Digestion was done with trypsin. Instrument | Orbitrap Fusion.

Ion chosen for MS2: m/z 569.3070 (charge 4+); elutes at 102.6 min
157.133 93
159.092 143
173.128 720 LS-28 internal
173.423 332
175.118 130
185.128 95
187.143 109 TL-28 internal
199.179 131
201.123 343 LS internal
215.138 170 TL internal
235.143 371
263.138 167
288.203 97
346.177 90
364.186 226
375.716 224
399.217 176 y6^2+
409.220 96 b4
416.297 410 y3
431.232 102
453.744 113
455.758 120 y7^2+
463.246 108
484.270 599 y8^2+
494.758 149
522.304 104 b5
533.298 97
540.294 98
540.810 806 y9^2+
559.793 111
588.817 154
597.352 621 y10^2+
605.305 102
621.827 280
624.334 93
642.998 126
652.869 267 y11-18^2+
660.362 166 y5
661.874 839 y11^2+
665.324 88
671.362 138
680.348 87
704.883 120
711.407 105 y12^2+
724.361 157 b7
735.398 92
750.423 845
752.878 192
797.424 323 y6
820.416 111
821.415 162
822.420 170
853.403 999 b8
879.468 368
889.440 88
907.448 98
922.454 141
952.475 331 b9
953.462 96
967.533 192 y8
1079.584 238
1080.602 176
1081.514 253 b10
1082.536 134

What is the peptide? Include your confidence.
#1 GTLHLSDEVEIIGIHEDIRK, 99%

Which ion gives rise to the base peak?
The ion b8 accounts for m/z 853.403: the first 8 residues (GTLHLSDE), charge 1+.

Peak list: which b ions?
b4, b5, b7, b8, b9 and b10.

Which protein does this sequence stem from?
Elongation factor Tu (tuf, A0ABV1DF22, Enterocloster hominis), residues 237 to 256.